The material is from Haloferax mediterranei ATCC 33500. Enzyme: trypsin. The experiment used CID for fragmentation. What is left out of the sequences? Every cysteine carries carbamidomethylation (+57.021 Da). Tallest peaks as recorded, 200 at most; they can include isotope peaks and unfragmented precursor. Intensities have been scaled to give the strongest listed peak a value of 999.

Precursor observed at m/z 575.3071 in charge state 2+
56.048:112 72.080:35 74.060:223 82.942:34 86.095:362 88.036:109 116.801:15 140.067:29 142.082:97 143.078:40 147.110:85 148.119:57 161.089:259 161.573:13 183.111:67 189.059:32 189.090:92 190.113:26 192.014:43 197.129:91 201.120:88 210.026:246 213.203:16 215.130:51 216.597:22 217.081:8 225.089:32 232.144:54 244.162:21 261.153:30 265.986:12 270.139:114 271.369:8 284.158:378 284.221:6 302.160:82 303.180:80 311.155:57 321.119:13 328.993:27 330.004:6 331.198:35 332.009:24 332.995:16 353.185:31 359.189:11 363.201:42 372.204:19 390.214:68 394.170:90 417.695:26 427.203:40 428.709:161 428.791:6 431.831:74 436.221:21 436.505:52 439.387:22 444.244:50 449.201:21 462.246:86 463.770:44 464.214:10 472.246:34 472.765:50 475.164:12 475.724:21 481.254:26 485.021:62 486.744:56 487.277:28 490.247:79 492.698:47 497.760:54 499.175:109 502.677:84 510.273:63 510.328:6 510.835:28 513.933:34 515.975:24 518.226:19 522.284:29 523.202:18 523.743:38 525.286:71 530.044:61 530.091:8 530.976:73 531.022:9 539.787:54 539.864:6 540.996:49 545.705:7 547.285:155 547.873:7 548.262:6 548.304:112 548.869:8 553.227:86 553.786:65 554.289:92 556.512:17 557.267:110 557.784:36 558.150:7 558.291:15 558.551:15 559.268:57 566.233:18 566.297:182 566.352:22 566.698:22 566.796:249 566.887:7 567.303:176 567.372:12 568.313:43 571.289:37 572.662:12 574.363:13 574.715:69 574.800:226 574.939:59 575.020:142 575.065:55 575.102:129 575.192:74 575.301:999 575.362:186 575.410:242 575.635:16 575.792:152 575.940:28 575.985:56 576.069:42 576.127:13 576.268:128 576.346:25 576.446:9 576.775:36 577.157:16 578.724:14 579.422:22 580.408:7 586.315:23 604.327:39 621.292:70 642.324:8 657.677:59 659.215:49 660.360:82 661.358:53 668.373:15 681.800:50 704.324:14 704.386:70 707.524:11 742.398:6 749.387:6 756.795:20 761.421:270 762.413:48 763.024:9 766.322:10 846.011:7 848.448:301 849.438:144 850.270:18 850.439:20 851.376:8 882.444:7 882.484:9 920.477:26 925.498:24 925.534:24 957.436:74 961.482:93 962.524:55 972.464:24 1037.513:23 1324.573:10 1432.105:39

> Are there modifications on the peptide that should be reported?
No, there is none to report.

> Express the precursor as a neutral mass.
By the relation M = (m/z − 1.00728) × 2, M is 1148.600 Da.

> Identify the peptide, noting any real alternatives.
TSLSTLTDVGR
Estimated probability: 99%

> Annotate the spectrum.
y2 232.144, y5 547.285, y6 660.360, y7 761.421, y8 848.448, b2 189.090, b5 490.247, b7 704.386, y7-H2O++ 372.204, y9-NH3++ 472.765, b3-H2O 284.158, b5-H2O 472.246, a1 74.060, a2 161.089, prec-H2O++ 566.297, prec-NH3++ 566.796, imm V 72.080, imm L/I 86.095, prec-NH3++ 13C 567.303, y6 13C 661.358

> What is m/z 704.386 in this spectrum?
The m/z 704.386 peak is b7, meaning the first 7 residues (TSLSTLT), charge 1+.

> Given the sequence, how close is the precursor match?
The deviation from the calculated m/z of 575.3091 is -3.5 ppm.

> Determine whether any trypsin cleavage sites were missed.
Zero missed sites.